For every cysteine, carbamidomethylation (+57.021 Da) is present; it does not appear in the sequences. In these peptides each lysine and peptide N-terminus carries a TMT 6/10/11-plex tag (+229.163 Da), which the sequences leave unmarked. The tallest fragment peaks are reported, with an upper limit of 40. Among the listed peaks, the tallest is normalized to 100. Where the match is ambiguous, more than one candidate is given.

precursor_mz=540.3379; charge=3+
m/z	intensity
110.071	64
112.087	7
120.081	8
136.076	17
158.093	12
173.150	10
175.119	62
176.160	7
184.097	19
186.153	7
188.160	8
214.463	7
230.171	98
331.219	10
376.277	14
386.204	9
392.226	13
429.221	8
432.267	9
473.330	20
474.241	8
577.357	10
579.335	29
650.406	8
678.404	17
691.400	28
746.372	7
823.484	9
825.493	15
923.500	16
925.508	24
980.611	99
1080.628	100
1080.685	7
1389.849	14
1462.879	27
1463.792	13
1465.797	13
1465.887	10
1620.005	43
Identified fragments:
tag ion: 230.17
y2: 473.33
y1: 376.28
a1: 331.22
b2: 474.24
Proposed sequence: EDKITTPK (0.90)
Modified residues: only the fixed ones
Error: +0.5 ppm
Protein: AN1-type zinc finger protein 5 (ZFAND5, O76080)
Location: 109-116

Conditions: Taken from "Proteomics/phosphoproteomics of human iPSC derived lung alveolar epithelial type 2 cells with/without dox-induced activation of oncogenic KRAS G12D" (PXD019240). The sample analysed here came from Homo sapiens. Recorded for this sample: strain: iPSC line with NKX2-1 GFP and SFTPC tdTomato reporters; material: iPSC-derived alveolar epithelial type 2 cells; genotype: doxycycline-inducible KRAS G12D in AAVS1; extract: whole proteome; tmt mix: doxycycline vs vehicle. Digestion protease: trypsin. Instrument for these spectra: Q Exactive HF-X. Fragment m/z values are singly charged equivalents where a charge could be assigned, and as recorded otherwise.